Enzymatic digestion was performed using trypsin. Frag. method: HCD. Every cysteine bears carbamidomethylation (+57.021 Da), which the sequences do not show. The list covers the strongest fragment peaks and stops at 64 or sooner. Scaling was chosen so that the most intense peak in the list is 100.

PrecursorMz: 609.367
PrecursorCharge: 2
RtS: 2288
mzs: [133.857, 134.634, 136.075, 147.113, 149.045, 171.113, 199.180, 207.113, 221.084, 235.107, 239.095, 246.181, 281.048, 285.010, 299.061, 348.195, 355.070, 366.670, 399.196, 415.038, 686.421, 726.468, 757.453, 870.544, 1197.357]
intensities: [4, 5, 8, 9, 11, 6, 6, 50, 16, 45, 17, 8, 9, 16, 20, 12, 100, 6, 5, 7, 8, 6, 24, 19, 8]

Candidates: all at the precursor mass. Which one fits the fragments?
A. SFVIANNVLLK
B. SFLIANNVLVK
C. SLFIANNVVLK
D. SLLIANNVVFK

SFLIANNVLVK, choice B.

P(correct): 99%
Peak identities: y1 = 147.113 | a2 = 207.113 | b2 = 235.107 | y2 = 246.181 | b3 = 348.195 | int. ANNV = 399.196 | y6 = 686.421 | y7 = 757.453 | y8 = 870.544